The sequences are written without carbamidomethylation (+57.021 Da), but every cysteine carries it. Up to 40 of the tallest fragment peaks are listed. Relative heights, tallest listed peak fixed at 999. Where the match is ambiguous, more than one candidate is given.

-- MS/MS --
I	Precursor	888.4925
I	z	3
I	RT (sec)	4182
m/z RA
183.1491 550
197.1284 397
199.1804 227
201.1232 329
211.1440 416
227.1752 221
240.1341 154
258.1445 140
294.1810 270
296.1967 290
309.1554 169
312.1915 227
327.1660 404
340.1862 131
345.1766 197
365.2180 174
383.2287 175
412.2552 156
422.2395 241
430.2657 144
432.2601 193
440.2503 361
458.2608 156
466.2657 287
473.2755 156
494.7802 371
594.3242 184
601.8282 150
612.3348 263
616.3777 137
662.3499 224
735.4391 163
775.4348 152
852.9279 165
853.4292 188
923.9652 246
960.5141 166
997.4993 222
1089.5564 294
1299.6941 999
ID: SIGSLPVVPLTATQPIENALTEWVK - 0.90
Calculated monoisotopic mass: 2662.4582 Da
Explained intensity: 69%
Bonds covered: 11 of 24
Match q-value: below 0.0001
Residues the ladder does not order: S1-I2, P6-Q14, N18-A19, T21-E22, W23-K25
What each peak is: 183.1491 int LP-CO, 197.1284 int PV, 201.1232 b2, 211.1440 int LP, 240.1341 b3-H2O, 258.1445 b3, 294.1810 int PLT-H2O, 296.1967 int PVV, 312.1915 int PLT, 327.1660 b4-H2O, 340.1862 int PIE, 345.1766 b4, 383.2287 int PLTA, 430.2657 a5, 432.2601 y3, 440.2503 b5-H2O, 458.2608 b5, 601.8282 y10++, 612.3348 int PLTATQ, 662.3499 y5, 735.4391 b8-H2O, 775.4348 y6, 960.5141 y8, 1089.5564 y9, 1299.6941 y11

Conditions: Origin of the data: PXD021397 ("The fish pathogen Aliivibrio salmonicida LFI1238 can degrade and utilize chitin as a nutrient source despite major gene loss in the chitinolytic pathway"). Sample origin: Aliivibrio salmonicida LFI1238. Experimental condition: strain: LFI1238; medium: minimal medium with 1% beta-chitin as sole carbon source; time: mid-exponential phase. Protease used: trypsin. Instrument and fragmentation method: Q Exactive, HCD.